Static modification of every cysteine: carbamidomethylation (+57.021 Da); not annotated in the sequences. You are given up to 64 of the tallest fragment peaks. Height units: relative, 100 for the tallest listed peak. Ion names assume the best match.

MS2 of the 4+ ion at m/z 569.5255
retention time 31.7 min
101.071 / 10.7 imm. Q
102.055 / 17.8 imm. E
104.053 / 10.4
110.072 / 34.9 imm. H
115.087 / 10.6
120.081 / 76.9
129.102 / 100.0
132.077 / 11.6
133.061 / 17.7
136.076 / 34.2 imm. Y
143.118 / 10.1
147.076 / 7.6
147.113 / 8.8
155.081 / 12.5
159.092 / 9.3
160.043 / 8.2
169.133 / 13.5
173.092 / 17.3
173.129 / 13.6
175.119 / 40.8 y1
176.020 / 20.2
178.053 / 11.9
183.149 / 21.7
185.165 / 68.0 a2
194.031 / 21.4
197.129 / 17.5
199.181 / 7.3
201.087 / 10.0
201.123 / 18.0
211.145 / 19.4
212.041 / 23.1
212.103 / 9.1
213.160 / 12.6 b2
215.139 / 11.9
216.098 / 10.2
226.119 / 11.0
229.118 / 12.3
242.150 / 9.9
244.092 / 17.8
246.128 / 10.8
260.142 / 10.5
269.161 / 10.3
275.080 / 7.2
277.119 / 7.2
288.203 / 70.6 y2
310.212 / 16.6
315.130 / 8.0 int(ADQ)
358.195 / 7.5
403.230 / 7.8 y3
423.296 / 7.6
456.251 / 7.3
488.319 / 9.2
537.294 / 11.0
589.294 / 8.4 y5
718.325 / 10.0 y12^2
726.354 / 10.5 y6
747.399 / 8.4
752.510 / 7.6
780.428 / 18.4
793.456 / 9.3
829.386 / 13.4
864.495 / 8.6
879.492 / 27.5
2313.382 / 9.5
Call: LVEAADQLSDKYTDHADDLR - strong
Modifications: none; Molecular formula: C96H151N27O37; Theoretical neutral mass: 2274.0764 Da; Explained intensity: 30%; Stretches of unproven order: L1-V2, E3-L8, S9-D14, A16-D17

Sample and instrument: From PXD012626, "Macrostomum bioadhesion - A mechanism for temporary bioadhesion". The sample derives from Macrostomum lignano. Sample conditions: strain: DV1. Proteins were cut into peptides with trypsin. For these measurements the instrument was Q Exactive and fragmentation was done by HCD.